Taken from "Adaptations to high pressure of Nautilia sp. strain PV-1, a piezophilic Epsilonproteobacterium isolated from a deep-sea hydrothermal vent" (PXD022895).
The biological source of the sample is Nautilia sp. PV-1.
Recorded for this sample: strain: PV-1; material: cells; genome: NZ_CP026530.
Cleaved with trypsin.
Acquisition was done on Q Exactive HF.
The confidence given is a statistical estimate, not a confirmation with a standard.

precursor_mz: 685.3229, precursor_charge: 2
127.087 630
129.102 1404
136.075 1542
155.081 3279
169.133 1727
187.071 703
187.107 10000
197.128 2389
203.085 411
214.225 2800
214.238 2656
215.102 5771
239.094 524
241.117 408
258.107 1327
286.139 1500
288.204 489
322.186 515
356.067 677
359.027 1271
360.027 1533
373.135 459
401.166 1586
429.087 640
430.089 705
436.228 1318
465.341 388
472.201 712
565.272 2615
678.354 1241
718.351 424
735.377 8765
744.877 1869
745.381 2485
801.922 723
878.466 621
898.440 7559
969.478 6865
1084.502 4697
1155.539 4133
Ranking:
  DVADAYGLENFR: very high
Modifications: none
Precursor mass error: +0.2 ppm
Explained intensity: 69%
Source protein: Methionine--tRNA ligase (metG, B9L5J8)
Location: 315-326
Observed mass: 1368.631 Da
Order not shown by the fragments: D1-V2, F11-R12
Peaks accounted for:
* 136.075 = imm(Y)
* 187.071 = internal-AD
* 187.107 = a2
* 215.102 = b2
* 258.107 = internal-ADA
* 286.139 = b3
* 322.186 = y2
* 401.166 = b4
* 436.228 = y3
* 472.201 = b5
* 565.272 = y4
* 678.354 = y5
* 718.351 = y6-NH3
* 735.377 = y6
* 898.440 = y7
* 969.478 = y8
* 1084.502 = y9
* 1155.539 = y10